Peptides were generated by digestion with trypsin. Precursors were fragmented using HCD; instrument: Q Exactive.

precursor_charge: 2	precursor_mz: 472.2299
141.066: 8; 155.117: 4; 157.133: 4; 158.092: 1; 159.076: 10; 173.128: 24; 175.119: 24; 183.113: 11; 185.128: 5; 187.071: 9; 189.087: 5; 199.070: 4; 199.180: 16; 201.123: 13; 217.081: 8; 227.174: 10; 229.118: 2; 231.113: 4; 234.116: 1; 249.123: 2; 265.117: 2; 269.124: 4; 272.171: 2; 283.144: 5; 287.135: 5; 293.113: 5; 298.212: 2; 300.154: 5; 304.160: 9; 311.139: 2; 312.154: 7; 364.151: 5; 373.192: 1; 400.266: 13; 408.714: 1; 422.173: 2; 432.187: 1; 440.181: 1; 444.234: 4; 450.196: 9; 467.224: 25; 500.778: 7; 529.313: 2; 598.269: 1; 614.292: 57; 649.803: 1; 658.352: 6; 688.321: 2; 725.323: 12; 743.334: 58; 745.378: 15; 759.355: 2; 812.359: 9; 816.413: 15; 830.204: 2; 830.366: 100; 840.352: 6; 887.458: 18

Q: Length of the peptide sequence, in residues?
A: Residues: 7.

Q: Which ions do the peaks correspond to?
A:
175.119: y1+
304.160: y2+
467.224: y3+
614.292: y4+
743.334: y5+
830.366: y6+
201.123: b2+
158.092: y1-NH3+
287.135: y2-NH3+
450.196: y3-NH3+
725.323: y5-H2O+
812.359: y6-H2O+
183.113: b2-H2O+
312.154: b3-H2O+
173.128: a2+
189.087: internal SE-CO
199.070: internal SE-H2O
217.081: internal SE
265.117: internal YE-CO
283.144: internal FY-CO
293.113: internal YE
311.139: internal FY
364.151: internal SEF
422.173: internal EFY-H2O
440.181: internal EFY

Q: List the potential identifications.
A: {"LSEFYER": 0.90, "ISEFYER": 0.10}

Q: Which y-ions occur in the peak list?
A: y1, y2, y3, y4, y5 and y6.

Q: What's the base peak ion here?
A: m/z 830.366 is identified as y6+, representing the last 6 residues (SEFYER), charge 1+.

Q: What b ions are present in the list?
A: b2.